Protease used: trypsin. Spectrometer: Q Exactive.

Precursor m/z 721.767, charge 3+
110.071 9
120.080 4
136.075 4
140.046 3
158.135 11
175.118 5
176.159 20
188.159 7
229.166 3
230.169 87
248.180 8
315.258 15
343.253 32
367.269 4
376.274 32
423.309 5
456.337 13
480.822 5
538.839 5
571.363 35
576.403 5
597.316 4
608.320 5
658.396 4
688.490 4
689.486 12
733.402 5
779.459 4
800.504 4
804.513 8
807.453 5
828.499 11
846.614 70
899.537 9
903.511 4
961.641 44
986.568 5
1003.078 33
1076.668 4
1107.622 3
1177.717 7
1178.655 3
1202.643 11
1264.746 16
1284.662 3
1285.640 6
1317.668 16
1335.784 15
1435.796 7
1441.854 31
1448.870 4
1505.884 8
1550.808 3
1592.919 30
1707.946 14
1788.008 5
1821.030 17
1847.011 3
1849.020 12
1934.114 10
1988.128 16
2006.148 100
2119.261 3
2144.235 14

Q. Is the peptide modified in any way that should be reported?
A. Yes; a TMT 6/10/11-plex tag on the N-terminus, a TMT 6/10/11-plex tag on K13 and a TMT 6/10/11-plex tag on K14.

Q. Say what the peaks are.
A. 376.274 (y1 +K[+229.1629]), 367.269 (y2^2 +K[+229.1629]), 846.614 (y3 +I), 961.641 (y4 +D), 1076.668 (y5 +D), 538.839 (y5^2), 1177.717 (y6 +T), 1264.746 (y7 +S), 1335.784 (y8 +A), 1448.870 (y9 +L), 1505.884 (y10 +G), 1592.919 (y11 +S), 1707.946 (y12 +D), 1821.030 (y13 +L), 343.253 (b1 +[+229.1629]-L), 456.337 (b2 +L), 571.363 (b3 +D), 658.396 (b4 +S), 828.499 (b6 +GL), 899.537 (b7 +A), 986.568 (b8 +S), 1202.643 (b10 +TD), 1317.668 (b11 +D), 1788.008 (b13 +IK[+229.1629]), 315.258 (a1), 800.504 (a6), 230.169 (intact tag)

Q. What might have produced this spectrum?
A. [+229.1629]-LLDSGLASTDDIK[+229.1629]K[+229.1629]
Confidence: very high, 99%